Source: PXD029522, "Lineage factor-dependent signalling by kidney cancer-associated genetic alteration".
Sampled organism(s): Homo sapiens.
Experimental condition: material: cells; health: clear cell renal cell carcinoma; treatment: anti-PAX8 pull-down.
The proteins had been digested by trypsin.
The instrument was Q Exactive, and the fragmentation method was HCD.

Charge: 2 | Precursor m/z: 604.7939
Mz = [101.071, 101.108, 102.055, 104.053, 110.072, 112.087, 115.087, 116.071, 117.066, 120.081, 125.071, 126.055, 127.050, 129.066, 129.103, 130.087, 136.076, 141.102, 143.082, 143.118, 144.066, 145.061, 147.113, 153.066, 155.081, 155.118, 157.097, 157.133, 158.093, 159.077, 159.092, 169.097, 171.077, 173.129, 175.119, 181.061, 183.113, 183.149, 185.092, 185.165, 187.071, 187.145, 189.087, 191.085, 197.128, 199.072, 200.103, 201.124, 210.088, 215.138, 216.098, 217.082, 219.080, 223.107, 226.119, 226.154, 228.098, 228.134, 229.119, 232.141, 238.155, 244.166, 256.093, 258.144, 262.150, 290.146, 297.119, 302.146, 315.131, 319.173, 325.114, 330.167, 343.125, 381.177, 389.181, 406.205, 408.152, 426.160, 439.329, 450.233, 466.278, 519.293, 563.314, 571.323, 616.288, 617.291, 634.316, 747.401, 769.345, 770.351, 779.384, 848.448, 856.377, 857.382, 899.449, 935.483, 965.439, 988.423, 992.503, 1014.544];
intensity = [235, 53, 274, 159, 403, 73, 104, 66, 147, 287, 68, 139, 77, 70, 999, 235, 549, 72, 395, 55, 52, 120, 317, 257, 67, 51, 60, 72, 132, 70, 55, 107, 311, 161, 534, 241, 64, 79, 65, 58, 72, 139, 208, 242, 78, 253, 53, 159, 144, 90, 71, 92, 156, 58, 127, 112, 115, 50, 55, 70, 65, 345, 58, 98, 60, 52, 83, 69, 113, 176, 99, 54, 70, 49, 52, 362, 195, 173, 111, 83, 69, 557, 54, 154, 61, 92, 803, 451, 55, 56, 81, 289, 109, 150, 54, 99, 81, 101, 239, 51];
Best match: ESGSTLDLSGSR
How sure: very high, 99%
Mods: none
Intensity explained: 33%
Cleavages seen: 10 of 11
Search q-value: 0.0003
Source protein: MYND-type zinc finger-containing chromatin reader ZMYND8 (ZMYND8, Q9ULU4)
Residues: 1116-1127
Neutral mass: 1207.573 Da
Residues whose order the peaks leave open: E1-S2
Fragment assignments: {"y1": 175.119, "y2": 262.150, "y3": 319.173, "y4": 406.205, "y5": 519.293, "y6": 634.316, "y7": 747.401, "y8": 848.448, "y9": 935.483, "y10": 992.503, "b2": 217.082, "y1-NH3": 158.093, "y3-NH3": 302.146, "y4-NH3": 389.181, "y6-NH3": 617.291, "b2-H2O": 199.072, "b3-H2O": 256.093, "b4-H2O": 343.125, "a1": 102.055, "a2": 189.087, "int LSG": 258.144, "int TLD": 330.167, "immonium R-NH3": 112.087}